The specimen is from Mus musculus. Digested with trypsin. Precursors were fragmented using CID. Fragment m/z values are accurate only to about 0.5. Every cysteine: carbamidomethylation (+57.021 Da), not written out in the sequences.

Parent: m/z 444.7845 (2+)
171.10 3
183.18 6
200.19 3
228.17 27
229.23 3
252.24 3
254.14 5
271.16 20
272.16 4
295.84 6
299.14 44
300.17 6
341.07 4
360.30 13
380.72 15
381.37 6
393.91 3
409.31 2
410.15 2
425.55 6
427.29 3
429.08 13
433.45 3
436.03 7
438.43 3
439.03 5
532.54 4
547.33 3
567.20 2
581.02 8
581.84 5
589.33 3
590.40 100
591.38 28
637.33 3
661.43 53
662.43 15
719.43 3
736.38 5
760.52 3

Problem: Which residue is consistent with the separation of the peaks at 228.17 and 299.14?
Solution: The difference is 70.97, which corresponds to alanine (A), residue mass 71.04.

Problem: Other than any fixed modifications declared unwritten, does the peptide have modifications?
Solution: Yes, list a heavy SILAC label on K9.

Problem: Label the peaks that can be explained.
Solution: 252.24 y2 +VK[+6.0201]; 590.40 y5 +PLQ; 295.84 y5++; 661.43 y6 +A; 760.52 y7 +V; 380.72 y7++; 409.31 y8++ +G; 228.17 b3 +AGV; 299.14 b4 +A; 637.33 b7 +PLQ; 736.38 b8 +V; 719.43 b8-NH3; 200.19 a3; 271.16 a4; 591.38 y5 13C; 662.43 y6 13C

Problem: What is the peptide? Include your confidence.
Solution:
1. AGVAPLQVK[+6.0201] (prob. 99%)

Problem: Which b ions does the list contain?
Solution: b3, b4, b7 and b8.